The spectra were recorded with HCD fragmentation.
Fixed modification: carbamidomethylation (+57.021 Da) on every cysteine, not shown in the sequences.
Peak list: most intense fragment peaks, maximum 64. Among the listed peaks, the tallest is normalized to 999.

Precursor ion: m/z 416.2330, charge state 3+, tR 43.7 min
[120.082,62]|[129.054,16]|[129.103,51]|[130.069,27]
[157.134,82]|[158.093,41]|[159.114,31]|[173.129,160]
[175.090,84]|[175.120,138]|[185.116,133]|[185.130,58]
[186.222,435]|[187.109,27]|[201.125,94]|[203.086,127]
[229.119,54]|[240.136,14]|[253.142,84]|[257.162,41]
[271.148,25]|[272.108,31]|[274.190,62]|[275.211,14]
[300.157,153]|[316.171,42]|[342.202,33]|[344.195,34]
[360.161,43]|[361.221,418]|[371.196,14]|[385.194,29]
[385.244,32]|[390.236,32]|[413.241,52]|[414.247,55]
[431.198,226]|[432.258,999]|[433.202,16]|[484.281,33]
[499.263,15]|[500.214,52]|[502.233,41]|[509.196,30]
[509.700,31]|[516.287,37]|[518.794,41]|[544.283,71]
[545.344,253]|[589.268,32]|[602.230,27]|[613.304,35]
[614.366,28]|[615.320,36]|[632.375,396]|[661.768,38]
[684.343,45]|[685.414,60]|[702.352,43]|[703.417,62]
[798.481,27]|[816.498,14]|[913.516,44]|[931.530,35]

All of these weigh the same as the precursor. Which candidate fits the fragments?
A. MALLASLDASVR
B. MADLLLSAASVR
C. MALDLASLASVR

Answer: C

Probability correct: 99%
Peak assignments:
157.134	internal-AL-CO
158.093	y1-NH3
159.114	internal-SV-CO
173.129	internal-SL-CO
175.090	a2
175.120	y1
185.130	internal-AL
187.109	internal-SV
201.125	internal-SL
203.086	b2
229.119	internal-LD
257.162	y2-NH3
274.190	y2
300.157	internal-ALD
316.171	b3
342.202	internal-LDL
344.195	y3-NH3
361.221	y3
385.244	internal-LASL
413.241	internal-ALDL
414.247	y4-H2O
431.198	b4
432.258	y4
516.287	a5
544.283	b5
545.344	y5
614.366	y6-H2O
615.320	b6
632.375	y6
684.343	b7-H2O
702.352	b7
703.417	y7
798.481	y8-H2O
816.498	y8
913.516	y9-H2O
931.530	y9